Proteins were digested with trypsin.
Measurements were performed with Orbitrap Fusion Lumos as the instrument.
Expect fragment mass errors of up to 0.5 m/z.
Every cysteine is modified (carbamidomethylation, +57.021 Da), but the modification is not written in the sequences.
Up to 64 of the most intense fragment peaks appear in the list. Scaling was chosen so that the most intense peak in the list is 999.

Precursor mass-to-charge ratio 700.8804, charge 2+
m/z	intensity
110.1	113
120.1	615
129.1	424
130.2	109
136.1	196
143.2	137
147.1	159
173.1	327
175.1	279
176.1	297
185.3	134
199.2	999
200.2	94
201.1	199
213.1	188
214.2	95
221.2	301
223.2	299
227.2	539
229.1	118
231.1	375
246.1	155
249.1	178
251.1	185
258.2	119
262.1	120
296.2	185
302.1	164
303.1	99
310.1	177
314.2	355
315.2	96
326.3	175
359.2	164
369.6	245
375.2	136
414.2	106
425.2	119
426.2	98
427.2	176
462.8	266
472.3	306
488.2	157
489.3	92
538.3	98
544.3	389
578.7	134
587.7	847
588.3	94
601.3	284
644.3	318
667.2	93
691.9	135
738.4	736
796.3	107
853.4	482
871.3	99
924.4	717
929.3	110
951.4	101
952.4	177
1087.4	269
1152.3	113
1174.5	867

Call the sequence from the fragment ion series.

The precursor at m/z 700.8804, charge 2+, has a neutral mass of 1399.746 Da.

With water plus a proton (19.018) as the starting point, the y ladder from the C-terminus reads:
y1 175.1: +156.1 = R
y2 246.1: +71.0 = A
y3 359.2: +113.1 = L/I
y4 472.3: +113.1 = L/I
y5 601.3: +129.0 = E
y6 738.4: +137.1 = H
y7 853.4: +115.0 = D
y8 924.4: +71.0 = A
y9 1087.4: +163.0 = Y
y10 1174.5: +87.1 = S
Gap from the last y ion to MH+: 226.3 = perhaps E + P, or L/I + L/I (order unknown)

b series, read from the N-terminus, beginning at a proton (1.007):
b2 227.2: +226.2 = perhaps E + P, or L/I + L/I (order unknown)
b3 314.2: +87.0 = S
b(n) 929.3: +615.1 = residues left unassigned

That gives [gap 226.2]SYADHELLAR; these steps do not settle the rest. Any L could be I.

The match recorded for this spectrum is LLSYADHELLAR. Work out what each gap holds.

226.2: LL, 226.168 by calculation
Its calculated mass is 1399.746 Da, and the precursor gives 1399.746.

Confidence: 0.99
Ions assigned: 175.1 (y1), 246.1 (y2), 359.2 (y3), 472.3 (y4), 601.3 (y5), 738.4 (y6), 369.6 (y6 2+), 853.4 (y7), 427.2 (y7 2+), 924.4 (y8), 462.8 (y8 2+), 1087.4 (y9), 544.3 (y9 2+), 1174.5 (y10), 587.7 (y10 2+), 644.3 (y11 2+), 227.2 (b2), 314.2 (b3), 929.3 (b8), 296.2 (b3-H2O), 199.2 (a2), 691.9 (prec-H2O 2+), 110.1 (Imm-H), 136.1 (Imm-Y)